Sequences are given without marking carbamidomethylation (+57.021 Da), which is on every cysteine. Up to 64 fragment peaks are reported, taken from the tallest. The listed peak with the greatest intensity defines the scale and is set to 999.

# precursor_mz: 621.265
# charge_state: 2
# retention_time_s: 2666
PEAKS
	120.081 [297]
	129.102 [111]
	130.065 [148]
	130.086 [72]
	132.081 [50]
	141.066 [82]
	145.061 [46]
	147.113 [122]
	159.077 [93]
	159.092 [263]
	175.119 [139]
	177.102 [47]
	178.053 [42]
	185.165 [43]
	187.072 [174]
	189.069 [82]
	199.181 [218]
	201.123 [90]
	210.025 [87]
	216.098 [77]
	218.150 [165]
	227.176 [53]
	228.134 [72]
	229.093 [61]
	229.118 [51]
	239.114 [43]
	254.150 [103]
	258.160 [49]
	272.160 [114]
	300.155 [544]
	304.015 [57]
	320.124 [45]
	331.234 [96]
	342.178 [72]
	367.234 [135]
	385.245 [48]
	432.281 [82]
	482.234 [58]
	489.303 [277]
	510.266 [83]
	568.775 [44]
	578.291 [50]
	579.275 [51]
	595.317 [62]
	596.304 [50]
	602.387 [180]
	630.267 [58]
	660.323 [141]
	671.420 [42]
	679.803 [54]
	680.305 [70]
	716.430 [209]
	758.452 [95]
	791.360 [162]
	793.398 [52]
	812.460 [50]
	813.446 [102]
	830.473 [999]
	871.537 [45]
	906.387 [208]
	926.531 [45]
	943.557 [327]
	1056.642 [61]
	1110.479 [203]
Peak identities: 175.119 y1 +R, 660.323 y5, 791.360 y6 +M, 906.387 y7 +D, 1110.479 y9 +GF, 189.069 b2 +MG, 120.081 imm(F), 159.092 imm(W)
Best candidate: MGFDMNNAWR (confidence 0.99)
Calculated monoisotopic mass: 1240.5117 Da
Intensity explained: 19%
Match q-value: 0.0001
Protein: Phosphatidylinositol-3,5-bisphosphate 3-phosphatase MTMR3 (MTMR3, Q13615)
Location: 168-177
Protein's organism: Homo sapiens
Stretches of unproven order: N6-W9
Probable co-eluting peptide: ADLINNLGTIAK [z=2] - 147.113 y1, 187.072 b2, 218.150 y2, 300.155 b3, 331.234 y3, 432.281 y4, 489.303 y5, 602.387 y6, 716.430 y7, 830.473 y8, 943.557 y9, 1056.642 y10

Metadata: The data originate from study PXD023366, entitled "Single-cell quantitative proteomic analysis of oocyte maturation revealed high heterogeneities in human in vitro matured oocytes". Sample origin: Homo sapiens. The peptides result from digestion with trypsin. How were the spectra acquired? On Q Exactive HF, using HCD.